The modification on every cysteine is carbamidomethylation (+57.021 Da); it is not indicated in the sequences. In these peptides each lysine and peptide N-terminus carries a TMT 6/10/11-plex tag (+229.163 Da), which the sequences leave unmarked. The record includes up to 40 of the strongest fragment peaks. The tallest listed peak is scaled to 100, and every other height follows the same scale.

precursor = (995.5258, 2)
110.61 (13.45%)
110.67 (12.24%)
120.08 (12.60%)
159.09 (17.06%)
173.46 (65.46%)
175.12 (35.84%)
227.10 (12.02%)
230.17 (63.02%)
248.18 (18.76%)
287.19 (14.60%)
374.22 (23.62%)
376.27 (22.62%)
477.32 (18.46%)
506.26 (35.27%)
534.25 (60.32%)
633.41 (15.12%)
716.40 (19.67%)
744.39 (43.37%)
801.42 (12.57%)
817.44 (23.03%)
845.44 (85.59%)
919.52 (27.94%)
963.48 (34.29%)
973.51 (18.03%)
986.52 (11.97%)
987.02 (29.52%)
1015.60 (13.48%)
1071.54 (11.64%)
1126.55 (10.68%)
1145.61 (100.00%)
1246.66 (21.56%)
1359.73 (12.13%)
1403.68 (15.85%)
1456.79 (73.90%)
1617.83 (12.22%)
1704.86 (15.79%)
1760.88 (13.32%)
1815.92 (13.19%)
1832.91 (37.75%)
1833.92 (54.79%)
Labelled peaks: 1145.61 y9+; 845.44 b6+; 1456.79 y12+; 230.17 tag ion; 534.25 b3+; 744.39 b5+; 175.12 y1+; 506.26 a3+; 987.02 precursor-NH3++; 919.52 y7+; 374.22 b2+; 817.44 a6+; 1246.66 y10+; 716.40 a5+; 159.09 imm W; 1403.68 b11+; 287.19 b1+; 1815.92 b14+; 120.08 imm F; 1359.73 y11+; 227.10 PE internal; 986.52 precursor-H2O++; 1071.54 b8+
Best candidate: GSCPLTPEQGFWLLR
ID confidence: 99%
Other candidates: nothing close
Precursor mass error: +1.3 ppm; Matched intensity: 66%; Bonds covered: 9 of 14; Species: Homo sapiens; Order not shown by the fragments: P7-E8, Q9-F11, W12-L14

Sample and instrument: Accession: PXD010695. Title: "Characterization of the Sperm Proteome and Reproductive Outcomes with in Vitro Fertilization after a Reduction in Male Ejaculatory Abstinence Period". Origin (species): Homo sapiens. Digestion: trypsin. Instrument: Orbitrap Fusion (fragmentation by HCD).